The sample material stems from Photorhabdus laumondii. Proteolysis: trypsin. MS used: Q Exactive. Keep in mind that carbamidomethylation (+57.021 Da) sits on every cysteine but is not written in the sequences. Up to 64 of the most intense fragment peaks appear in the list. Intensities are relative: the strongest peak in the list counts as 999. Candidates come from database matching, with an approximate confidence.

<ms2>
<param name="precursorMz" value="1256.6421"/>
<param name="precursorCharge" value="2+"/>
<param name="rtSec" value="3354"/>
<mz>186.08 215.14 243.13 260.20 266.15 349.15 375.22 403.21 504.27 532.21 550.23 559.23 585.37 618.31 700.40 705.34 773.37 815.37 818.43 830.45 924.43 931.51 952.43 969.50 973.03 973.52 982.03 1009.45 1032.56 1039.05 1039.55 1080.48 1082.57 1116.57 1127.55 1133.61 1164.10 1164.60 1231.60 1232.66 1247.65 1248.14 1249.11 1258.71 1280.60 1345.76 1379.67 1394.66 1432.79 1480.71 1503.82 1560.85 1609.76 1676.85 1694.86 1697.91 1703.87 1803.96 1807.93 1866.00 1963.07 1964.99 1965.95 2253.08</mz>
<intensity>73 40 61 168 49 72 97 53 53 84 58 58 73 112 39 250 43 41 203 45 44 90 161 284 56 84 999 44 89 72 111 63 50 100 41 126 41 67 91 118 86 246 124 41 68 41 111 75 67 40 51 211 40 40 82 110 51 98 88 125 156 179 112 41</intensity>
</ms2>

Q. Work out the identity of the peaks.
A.
260.20  y2
375.22  y3
504.27  y4
618.31  y5
705.34  y6
818.43  y7
931.51  y8
1032.56  y9
1133.61  y10
1345.76  y12
1432.79  y13
1503.82  y14
1560.85  y15
1697.91  y16
1866.00  y18
1963.07  y19
982.03  y19++
1039.05  y20++
1082.57  y21++
1164.10  y22++
349.15  b3
550.23  b5
815.37  b8
952.43  b9
1009.45  b10
1080.48  b11
1280.60  b13
1379.67  b14
1480.71  b15
1694.86  b17
1807.93  b18
2253.08  b22
1116.57  y10-NH3
973.03  y19-H2O++
973.52  y19-NH3++
532.21  b5-H2O
1676.85  b17-H2O
924.43  a9
215.14  internal-TI
266.15  internal-PPA
403.21  internal-PPAH
1039.55  y20++ 13C
1164.60  y22++ 13C

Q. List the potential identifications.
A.
#1 ANYSNPPAHGASIVTTILSNEDLK (confidence 99%)